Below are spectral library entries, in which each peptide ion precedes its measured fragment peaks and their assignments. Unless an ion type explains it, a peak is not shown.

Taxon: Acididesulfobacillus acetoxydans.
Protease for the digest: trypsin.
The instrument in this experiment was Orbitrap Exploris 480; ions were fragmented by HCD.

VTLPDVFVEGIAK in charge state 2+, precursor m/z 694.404
120.082 29 F immonium
129.103 71 y1-H2O
143.118 12 internal-GI-CO
147.113 8 y1
171.115 8 internal-GI
173.130 21 a2
183.114 32 b2-H2O
185.094 7 internal-PD-CO
201.124 35 b2
213.088 28 internal-PD
215.141 11 internal-TL
218.153 14 y2
296.200 29 b3-H2O
312.157 8 internal-PDV
388.262 14 y4
517.308 12 y5
537.798 67 y10^2
558.292 6 internal-PDVFV
616.365 15 y6
745.430 24 y7-H2O
763.443 30 y7
862.502 18 y8
977.528 23 y9
1074.588 100 y10
1187.680 14 y11
ID confidence: 99%

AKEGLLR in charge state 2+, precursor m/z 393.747
102.056 2 E immonium
112.088 2 R-NH3 immonium
158.093 2 y1-NH3
175.120 10 y1
183.115 4 b2-NH3
200.141 14 b2
271.178 3 y2-NH3
288.205 2 y2
300.157 1 internal-EGL
311.177 2 b3-H2O
329.185 5 b3
349.716 7 y6-NH3^2
358.229 17 y6^2
385.238 2 precursor-NH3^2
401.291 2 y3
458.311 32 y4
569.342 8 y5-H2O
587.354 100 y5
715.454 3 y6
ID confidence: 99%